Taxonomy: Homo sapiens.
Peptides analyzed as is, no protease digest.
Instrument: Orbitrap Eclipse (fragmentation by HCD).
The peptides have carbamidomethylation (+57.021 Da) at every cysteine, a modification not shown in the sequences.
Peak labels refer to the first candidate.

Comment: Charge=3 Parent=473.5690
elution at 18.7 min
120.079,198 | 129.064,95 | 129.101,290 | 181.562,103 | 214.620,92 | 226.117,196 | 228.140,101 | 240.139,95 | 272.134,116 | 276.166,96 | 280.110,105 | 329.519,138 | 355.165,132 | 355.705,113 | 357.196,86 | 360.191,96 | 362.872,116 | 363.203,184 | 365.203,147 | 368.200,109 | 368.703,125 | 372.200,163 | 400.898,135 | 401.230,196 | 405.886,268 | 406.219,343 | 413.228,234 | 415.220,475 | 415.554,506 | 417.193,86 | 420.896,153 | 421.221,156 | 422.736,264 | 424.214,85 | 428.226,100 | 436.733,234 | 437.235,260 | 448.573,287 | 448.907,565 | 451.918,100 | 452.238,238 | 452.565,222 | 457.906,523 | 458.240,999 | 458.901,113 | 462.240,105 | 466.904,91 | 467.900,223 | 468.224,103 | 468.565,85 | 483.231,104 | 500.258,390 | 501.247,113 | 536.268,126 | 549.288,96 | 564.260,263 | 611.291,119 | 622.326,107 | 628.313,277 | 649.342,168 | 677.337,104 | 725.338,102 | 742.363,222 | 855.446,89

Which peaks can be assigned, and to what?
{"120.079": "b2-18(2+)", "276.166": "y2", "413.228": "y3", "417.193": "b3", "428.226": "y7(2+)", "467.900": "parent-17(3+)", "483.231": "y4-17", "500.258": "y4", "536.268": "a4", "564.260": "b4", "611.291": "y5-17", "628.313": "y5", "677.337": "b5", "725.338": "y6-17", "742.363": "y6", "855.446": "y7"}

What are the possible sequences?
1. KQCFLNQSHRT (confidence 99%)